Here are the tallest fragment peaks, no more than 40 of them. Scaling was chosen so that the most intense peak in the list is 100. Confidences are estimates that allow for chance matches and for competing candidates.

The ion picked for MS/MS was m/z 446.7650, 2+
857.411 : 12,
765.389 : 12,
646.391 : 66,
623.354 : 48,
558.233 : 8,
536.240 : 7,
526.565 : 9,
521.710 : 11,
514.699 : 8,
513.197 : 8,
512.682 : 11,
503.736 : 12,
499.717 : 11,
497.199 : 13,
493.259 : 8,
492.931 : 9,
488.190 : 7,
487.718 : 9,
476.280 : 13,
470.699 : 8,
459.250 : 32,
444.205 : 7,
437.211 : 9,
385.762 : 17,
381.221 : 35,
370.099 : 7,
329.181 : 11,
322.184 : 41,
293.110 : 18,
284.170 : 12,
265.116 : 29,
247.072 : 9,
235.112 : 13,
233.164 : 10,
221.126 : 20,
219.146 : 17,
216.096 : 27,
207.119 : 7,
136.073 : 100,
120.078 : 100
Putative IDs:
* FVGIITSR (90%)
PTMs: none
Precursor error: -2.6 ppm
Matched intensity: 16%
Bonds covered: 2 of 7
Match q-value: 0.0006
Protein: CBS domain protein (CPM_1137, A0A1N5UWN0)
Protein positions: 110-117
Organism: Cuniculiplasma divulgatum
Marked peaks:
646.39 → y6
459.25 → y4-NH3
219.15 → a2
476.28 → y4

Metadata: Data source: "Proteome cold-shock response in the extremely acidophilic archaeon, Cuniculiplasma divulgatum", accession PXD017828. The origin of the sample is Cuniculiplasma divulgatum. Experimental condition: strain: S5 (JCM 30642T); material: cells; medium: modified DSMZ medium 88. Proteins were subjected to digestion with trypsin.